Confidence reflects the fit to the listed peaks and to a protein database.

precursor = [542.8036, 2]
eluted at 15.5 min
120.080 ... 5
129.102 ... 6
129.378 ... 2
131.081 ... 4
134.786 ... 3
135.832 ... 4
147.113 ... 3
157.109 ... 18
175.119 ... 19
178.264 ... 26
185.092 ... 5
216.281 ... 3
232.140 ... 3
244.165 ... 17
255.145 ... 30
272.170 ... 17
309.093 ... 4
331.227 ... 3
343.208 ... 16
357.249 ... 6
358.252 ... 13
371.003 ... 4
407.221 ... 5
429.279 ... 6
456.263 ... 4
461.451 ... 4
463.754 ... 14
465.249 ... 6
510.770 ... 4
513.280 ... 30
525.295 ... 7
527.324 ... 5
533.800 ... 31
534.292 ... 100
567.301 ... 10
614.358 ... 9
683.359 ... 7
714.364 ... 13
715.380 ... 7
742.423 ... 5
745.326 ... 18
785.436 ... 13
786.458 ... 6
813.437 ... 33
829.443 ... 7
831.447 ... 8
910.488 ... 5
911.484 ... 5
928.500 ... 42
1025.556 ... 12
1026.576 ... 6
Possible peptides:
#1 RPANQFVPR	very strong
Mods: none | Explained intensity: 55% | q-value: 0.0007
Peak labels: y_1 at 175.119 | y_2 at 272.170 | y_7 at 831.447 | y_8 at 928.500 | b_5 at 567.301 | b_6 at 714.364 | b_7 at 813.437 | b_7²⁺ at 407.221 | b_8 at 910.488 | y_1-H2O at 157.109 | y_2-NH3 at 255.145 | a_7 at 785.436 | precursor-H2O²⁺ at 533.800 | precursor-NH3²⁺ at 534.292 | immonium F at 120.080

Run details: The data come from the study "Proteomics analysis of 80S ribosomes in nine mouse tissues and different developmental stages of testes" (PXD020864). Organism of origin: Mus musculus. Recorded for this sample: material: brain; time: adult; extract: 80S ribosome (monosome) proteins. Protease for the digest: trypsin. The measurements used Orbitrap Fusion Lumos as the mass spectrometer and HCD for fragmentation.